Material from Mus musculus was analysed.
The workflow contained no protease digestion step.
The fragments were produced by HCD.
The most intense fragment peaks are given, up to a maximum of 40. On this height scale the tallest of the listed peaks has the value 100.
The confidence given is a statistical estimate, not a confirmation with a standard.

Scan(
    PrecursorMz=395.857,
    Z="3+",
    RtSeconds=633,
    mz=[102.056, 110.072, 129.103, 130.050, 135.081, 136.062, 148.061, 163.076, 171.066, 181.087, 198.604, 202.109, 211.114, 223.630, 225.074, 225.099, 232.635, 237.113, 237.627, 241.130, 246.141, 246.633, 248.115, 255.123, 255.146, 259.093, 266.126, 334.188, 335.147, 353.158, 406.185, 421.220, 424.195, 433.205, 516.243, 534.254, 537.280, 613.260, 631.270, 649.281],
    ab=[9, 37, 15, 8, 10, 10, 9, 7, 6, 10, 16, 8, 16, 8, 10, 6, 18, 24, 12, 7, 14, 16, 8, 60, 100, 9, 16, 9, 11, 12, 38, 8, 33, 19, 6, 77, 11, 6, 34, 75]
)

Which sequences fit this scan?
GAHSALDTREE - near certain, 99%

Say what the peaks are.
| m/z | ion |
|---|---|
| 102.056 | E immonium |
| 110.072 | H immonium |
| 130.050 | y1-H2O |
| 148.061 | y1 |
| 225.099 | int(HS) |
| 248.115 | b3-H2O |
| 259.093 | y2-H2O |
| 266.126 | b3 |
| 335.147 | b4-H2O |
| 353.158 | b4 |
| 406.185 | b5-H2O |
| 424.195 | b5 |
| 433.205 | y3 |
| 516.243 | y4-H2O |
| 534.254 | y4 |
| 537.280 | b6 |
| 631.270 | y5-H2O |
| 649.281 | y5 |

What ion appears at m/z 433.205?
At m/z 433.205: y3, corresponding to the last 3 residues (REE), charge 1+.

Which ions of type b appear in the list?
b3, b4, b5 and b6.

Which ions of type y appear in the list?
y1, y3, y4 and y5.